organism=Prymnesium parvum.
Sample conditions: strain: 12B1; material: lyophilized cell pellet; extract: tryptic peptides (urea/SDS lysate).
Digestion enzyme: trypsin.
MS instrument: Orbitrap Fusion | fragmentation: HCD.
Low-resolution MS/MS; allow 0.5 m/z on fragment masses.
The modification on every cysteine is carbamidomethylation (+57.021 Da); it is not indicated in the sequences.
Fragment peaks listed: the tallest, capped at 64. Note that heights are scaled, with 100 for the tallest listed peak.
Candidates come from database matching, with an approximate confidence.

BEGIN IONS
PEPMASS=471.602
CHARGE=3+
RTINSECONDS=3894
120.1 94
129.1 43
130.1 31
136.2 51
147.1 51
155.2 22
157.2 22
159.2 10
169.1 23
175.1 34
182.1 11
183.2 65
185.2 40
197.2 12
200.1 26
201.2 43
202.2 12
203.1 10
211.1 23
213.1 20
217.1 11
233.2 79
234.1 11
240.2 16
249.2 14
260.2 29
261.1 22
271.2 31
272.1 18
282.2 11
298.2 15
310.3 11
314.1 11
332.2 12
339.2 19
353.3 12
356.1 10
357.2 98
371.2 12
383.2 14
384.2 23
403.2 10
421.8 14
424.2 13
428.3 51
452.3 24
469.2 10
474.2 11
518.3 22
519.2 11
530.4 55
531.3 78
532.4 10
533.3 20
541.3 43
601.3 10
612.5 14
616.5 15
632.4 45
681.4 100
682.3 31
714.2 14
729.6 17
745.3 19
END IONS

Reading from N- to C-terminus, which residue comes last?
That is lysine (K).

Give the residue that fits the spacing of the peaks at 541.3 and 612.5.
The residue mass of alanine (A) is 71.0, which matches the gap of 71.2.

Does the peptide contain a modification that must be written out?
Nope.

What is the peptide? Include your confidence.
EKLVSDEALAPLK, probability 0.99

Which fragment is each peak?
147.1 [y(1) +K]; 260.2 [y(2) +L]; 357.2 [y(3) +P]; 428.3 [y(4) +A]; 541.3 [y(5) +L]; 271.2 [y(5)^2]; 612.5 [y(6) +A]; 129.1 [y(1)-H2O]; 339.2 [y(3)-H2O]; 240.2 [b(2)-H2O]; 452.3 [b(4)-H2O]; 371.2 [b(3) or y(7)^2]

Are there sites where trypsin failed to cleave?
1 missed, following K2.

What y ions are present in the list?
y1, y2, y3, y4, y5 and y6.